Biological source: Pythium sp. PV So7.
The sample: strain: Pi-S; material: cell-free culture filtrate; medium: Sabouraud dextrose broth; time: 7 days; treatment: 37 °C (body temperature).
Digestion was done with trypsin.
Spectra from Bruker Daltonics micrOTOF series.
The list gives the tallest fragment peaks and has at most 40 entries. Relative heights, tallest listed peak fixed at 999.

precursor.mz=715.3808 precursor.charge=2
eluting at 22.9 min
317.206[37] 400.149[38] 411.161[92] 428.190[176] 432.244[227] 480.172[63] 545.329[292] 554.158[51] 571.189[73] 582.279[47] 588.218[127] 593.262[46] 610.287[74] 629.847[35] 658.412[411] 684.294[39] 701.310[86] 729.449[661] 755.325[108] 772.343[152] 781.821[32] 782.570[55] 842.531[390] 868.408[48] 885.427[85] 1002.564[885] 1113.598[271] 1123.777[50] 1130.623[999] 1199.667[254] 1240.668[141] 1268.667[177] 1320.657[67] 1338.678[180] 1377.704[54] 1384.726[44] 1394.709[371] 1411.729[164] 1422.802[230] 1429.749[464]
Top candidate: (cam)-NQQC(cam)LALLDAVK [toss-up, 60%]
Fragment assignments:
317.206[37](?) 400.149[38](?) 411.161[92](b3-NH3) 428.190[176](b3) 432.244[227](y4) 480.172[63](?) 545.329[292](y5) 554.158[51](?) 571.189[73](b4-NH3) 582.279[47](?) 588.218[127](b4) 593.262[46](?) 610.287[74](?) 629.847[35](y11++) 658.412[411](y6) 684.294[39](?) 701.310[86](b5) 729.449[661](y7) 755.325[108](?) 772.343[152](b6) 781.821[32](?) 782.570[55](?) 842.531[390](y8) 868.408[48](?) 885.427[85](b7) 1002.564[885](y9) 1113.598[271](y10-NH3) 1123.777[50](?) 1130.623[999](y10) 1199.667[254](?) 1240.668[141](y11-H2O) 1268.667[177](?) 1320.657[67](?) 1338.678[180](?) 1377.704[54](?) 1384.726[44](?) 1394.709[371](?) 1411.729[164](?) 1422.802[230](?) 1429.749[464](p)